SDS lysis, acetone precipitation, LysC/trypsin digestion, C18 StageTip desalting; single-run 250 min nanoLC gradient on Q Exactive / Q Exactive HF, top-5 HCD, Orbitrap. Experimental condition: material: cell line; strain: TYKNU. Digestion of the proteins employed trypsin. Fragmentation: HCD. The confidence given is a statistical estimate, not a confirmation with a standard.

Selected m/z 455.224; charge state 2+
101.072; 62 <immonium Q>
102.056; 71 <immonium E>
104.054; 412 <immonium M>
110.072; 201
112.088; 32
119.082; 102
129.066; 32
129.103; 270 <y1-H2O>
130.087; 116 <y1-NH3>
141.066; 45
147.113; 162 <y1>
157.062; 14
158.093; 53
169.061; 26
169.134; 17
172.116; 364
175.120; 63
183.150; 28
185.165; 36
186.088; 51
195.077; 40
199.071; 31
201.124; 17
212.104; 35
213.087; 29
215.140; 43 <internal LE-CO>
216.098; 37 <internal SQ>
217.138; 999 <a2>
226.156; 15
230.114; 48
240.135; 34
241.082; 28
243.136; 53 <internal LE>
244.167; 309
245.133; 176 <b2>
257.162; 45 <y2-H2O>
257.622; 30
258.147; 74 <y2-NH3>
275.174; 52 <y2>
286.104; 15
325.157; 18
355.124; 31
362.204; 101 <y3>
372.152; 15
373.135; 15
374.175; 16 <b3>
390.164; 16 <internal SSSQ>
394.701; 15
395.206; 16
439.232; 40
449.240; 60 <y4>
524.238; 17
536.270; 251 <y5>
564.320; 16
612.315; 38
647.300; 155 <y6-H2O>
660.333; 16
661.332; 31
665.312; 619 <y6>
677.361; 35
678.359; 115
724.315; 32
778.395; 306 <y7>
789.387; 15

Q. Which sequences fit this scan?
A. MLESSSQK
Estimated confidence: 0.99

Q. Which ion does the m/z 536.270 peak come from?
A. Peak at m/z 536.270, assigned y5: the last 5 residues (SSSQK), charge 1+.